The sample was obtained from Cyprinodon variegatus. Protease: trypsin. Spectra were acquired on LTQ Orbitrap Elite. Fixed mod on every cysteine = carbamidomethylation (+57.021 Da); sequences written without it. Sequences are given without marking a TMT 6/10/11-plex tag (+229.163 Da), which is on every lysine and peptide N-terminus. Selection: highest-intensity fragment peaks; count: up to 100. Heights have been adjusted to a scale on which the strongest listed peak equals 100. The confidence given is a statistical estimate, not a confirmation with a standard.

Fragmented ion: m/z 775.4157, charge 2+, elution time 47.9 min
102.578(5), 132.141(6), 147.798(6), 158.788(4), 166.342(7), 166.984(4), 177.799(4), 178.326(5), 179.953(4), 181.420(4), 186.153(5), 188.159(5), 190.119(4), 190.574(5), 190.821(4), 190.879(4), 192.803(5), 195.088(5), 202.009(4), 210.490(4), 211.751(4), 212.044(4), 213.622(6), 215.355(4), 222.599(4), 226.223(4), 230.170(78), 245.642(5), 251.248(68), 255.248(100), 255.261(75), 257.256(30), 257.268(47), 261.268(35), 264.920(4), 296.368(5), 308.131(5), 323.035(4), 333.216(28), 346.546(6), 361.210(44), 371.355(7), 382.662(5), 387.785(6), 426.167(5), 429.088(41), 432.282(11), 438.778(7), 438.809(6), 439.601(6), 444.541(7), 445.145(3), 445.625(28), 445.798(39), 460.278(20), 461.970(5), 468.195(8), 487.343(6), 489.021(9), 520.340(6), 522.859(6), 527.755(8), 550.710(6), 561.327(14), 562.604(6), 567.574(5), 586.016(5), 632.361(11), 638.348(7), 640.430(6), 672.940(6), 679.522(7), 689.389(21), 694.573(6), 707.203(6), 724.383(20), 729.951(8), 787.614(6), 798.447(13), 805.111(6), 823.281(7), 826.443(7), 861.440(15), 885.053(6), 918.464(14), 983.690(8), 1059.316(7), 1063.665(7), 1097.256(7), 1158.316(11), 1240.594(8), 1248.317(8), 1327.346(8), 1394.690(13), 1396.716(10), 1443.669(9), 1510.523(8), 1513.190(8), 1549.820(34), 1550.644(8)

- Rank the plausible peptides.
  1. MVTAGHSCTK	99%

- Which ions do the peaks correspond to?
  230.170	whole tag
333.216	a1
361.210	b1
432.282	a2
460.278	b2
561.327	b3
632.361	b4
689.389	b5
724.383	y4
798.447	a6
826.443	b6
861.440	y5
918.464	y6
1549.820	precursor

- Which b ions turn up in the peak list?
  b1, b2, b3, b4, b5 and b6.

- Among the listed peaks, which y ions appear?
  y4, y5 and y6.

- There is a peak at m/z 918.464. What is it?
  mz=918.464; ion=y6; description=the last 6 residues (GHSCTK), charge 1+

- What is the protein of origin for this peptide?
  Fructose-bisphosphate aldolase (A0A3Q2EIU3), residues 234 to 243 (not unique: other genes encoding it, 1).